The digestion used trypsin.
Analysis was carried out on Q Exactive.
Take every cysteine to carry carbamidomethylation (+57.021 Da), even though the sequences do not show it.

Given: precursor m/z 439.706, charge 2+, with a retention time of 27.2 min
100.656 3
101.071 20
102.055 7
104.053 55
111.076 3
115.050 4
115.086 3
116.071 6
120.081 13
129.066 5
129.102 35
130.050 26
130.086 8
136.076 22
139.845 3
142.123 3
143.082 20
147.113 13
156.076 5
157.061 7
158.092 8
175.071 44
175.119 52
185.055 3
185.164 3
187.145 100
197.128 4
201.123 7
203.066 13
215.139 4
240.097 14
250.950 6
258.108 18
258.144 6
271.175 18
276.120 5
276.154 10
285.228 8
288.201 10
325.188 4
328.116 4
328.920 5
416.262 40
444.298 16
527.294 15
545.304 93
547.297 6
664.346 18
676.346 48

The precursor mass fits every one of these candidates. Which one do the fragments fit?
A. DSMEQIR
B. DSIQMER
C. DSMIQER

DSMEQIR, listed as A.

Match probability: 99%
Annotated peaks: 175.119: y1; 288.201: y2; 416.262: y3; 545.304: y4; 676.346: y5; 203.066: b2; 158.092: y1-17; 271.175: y2-17; 527.294: y4-18; 185.055: b2-18; 175.071: a2; 240.097: internal EQ-18; 258.108: internal EQ; 101.071: imm(Q); 102.055: imm(E); 104.053: imm(M)